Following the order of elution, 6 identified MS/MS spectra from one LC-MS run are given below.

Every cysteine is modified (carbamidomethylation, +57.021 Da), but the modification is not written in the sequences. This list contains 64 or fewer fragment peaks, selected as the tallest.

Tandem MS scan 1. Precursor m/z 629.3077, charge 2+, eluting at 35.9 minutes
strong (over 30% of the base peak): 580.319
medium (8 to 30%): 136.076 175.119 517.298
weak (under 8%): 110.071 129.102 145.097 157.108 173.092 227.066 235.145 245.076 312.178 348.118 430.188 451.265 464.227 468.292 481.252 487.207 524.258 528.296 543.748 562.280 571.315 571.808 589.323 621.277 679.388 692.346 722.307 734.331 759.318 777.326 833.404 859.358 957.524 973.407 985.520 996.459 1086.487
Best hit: KPYVMDPDHR (highly likely)
Theoretical neutral mass: 1256.5972 Da; Protein match: AP-3 complex subunit beta-2 (Ap3b2, Q9JME5); Protein's organism: Mus musculus
Assigned peaks:
110.07,Imm-H
136.08,Imm-Y
157.11,y(1)-H2O
175.12,y(1)
312.18,y(2)
524.26,y(4)
621.28,y(5)-H2O

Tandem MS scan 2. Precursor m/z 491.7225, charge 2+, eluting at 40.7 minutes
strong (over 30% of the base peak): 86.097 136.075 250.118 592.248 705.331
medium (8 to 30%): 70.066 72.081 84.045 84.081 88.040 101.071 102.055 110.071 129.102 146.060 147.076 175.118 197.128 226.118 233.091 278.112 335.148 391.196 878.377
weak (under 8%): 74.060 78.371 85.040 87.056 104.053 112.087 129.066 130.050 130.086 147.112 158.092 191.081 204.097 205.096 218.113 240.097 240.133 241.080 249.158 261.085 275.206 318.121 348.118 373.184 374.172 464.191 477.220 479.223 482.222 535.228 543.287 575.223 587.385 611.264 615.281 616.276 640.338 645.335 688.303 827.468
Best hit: NYLGAECR (almost certain)
Theoretical neutral mass: 981.4338 Da; Protein match: Protein flightless-1 homolog (Flii, Q9JJ28); Protein's organism: Mus musculus
Assigned peaks:
84.05,Imm-E-H2O
86.10,Imm-L/I
87.06,a(1)
101.07,int(GA-CO)
102.06,Imm-E
112.09,Imm-R-NH3
129.07,int(GA)
136.08,Imm-Y
158.09,y(1)-NH3
175.12,y(1)
250.12,a(2)
261.09,b(2)-NH3
278.11,b(2)
318.12,y(2)-NH3
335.15,y(2)
373.18,b(3)-H2O
374.17,b(3)-NH3
391.20,b(3)
464.19,y(3)
535.23,y(4)
575.22,y(5)-NH3
592.25,y(5)
688.30,y(6)-NH3
705.33,y(6)

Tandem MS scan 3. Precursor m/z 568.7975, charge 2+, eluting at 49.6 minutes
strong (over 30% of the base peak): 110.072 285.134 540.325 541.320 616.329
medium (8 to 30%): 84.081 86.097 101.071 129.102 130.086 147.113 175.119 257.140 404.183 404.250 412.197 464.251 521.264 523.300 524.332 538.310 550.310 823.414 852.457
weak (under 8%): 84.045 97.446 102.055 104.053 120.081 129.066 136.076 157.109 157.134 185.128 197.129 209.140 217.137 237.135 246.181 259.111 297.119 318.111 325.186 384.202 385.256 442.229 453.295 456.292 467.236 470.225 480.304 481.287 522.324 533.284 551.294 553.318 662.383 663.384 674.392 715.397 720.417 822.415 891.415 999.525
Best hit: HFHVPDTGVK (almost certain)
Theoretical neutral mass: 1135.5774 Da; Protein match: Actin-binding LIM protein 2 (Ablim2, Q8BL65); Protein's organism: Mus musculus
Assigned peaks:
84.08,Imm-K-NH3
110.07,Imm-H
120.08,Imm-F
129.10,y(1)-H2O
130.09,y(1)-NH3
147.11,y(1)
246.18,y(2)
257.14,a(2)
285.13,b(2)
384.20,int(FHV)
404.18,b(3)-H2O
404.25,y(4)
470.23,int(PDTGV)
521.26,b(4)
616.33,y(6)
715.40,y(7)
852.46,y(8)
891.42,b(8)
999.53,y(9)

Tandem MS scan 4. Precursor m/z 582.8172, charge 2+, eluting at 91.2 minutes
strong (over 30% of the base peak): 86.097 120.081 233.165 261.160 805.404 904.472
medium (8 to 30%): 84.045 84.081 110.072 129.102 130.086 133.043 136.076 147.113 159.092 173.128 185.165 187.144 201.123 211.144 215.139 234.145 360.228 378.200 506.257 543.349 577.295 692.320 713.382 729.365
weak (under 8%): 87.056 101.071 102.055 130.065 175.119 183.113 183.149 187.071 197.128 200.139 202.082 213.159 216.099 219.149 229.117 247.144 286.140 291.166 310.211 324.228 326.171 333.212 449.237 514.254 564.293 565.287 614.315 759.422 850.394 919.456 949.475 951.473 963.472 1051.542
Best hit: LFVLDAGASGSK (almost certain)
Theoretical neutral mass: 1163.6186 Da; Protein match: Death-associated protein kinase 1 (Dapk1, Q80YE7); Protein's organism: Mus musculus
Assigned peaks:
84.08,Imm-K-NH3
86.10,Imm-L/I
120.08,Imm-F
129.10,y(1)-H2O
130.09,y(1)-NH3
147.11,y(1)
185.17,int(VL-CO)
187.07,int(DA)
201.12,int(LD-CO)
213.16,int(VL)
216.10,int(GAS)
219.15,int(FV-CO)
229.12,int(LD)
233.17,a(2)
234.15,y(2)
247.14,int(FV)
261.16,b(2)
291.17,y(3)
360.23,b(3)
378.20,y(4)
449.24,y(5)
506.26,y(6)
577.30,y(7)
692.32,y(8)
805.40,y(9)
904.47,y(10)
1051.54,y(11)

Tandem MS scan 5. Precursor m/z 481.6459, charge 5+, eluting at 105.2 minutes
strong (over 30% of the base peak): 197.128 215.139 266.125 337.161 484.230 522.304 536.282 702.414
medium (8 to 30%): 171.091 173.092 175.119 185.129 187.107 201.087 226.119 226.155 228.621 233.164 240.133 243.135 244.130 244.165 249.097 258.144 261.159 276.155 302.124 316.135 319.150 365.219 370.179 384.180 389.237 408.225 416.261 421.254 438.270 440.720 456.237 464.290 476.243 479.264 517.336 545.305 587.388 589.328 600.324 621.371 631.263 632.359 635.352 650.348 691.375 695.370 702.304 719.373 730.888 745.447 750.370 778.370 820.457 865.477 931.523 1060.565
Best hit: HQAFM(ox)AELASNKEWLDKIEK (almost certain)
Theoretical neutral mass: 2403.1893 Da; Protein match: Spectrin beta chain, non-erythrocytic 1 (Sptbn1, Q62261); Protein's organism: Mus musculus
Assigned peaks:
249.10,b(2)-NH3
258.14,y(2)-H2O
266.13,b(2)
276.16,y(2)
316.14,b(5)^2
319.15,b(3)-H2O
337.16,b(3)
389.24,y(3)
456.24,a(4)
484.23,b(4)
517.34,y(4)
631.26,b(5)
632.36,y(5)
695.37,y(11)^2
702.30,b(6)
730.89,y(12)^2
745.45,y(6)
931.52,y(7)
1060.57,y(8)

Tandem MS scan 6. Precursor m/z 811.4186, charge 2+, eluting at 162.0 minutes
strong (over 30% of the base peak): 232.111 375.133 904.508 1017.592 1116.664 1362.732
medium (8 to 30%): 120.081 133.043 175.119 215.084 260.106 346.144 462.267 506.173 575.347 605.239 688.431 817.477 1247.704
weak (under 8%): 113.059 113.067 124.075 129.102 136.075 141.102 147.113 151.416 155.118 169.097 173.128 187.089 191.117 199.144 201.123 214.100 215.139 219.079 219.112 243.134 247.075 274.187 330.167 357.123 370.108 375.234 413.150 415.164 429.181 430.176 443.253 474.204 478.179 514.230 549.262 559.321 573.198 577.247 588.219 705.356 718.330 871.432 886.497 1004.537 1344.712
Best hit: CVDMVISELISTVR (almost certain)
Theoretical neutral mass: 1620.8215 Da; Protein match: Dynamin-1 (Dnm1, P39053); Protein's organism: Mus musculus
Assigned peaks:
133.04,a(1)
173.13,int(IS-CO)
175.12,y(1)
201.12,int(IS)
215.14,int(EL-CO)
219.08,int(DM-CO)
232.11,a(2)
243.13,int(EL)
247.08,int(DM)
260.11,b(2)
274.19,y(2)
330.17,int(ISE)
346.14,int(VDM)
357.12,b(3)-H2O
375.13,b(3)
375.23,y(3)
443.25,int(ISEL)
462.27,y(4)
478.18,a(4)
506.17,b(4)
575.35,y(5)
577.25,a(5)
605.24,b(5)
688.43,y(6)
718.33,b(6)
817.48,y(7)
886.50,y(8)-H2O
904.51,y(8)
1017.59,y(9)
1116.66,y(10)
1247.70,y(11)
1344.71,y(12)-H2O
1362.73,y(12)

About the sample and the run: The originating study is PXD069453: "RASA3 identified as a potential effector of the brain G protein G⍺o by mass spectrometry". This sample is of Mus musculus origin. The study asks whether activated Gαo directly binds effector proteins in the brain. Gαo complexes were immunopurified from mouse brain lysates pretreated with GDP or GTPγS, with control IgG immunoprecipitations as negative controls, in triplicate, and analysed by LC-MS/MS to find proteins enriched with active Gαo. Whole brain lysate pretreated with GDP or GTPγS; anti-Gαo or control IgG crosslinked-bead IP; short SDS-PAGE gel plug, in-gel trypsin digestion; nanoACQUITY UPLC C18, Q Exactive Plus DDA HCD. The sample was digested using trypsin. Measured on Q Exactive Plus (HCD).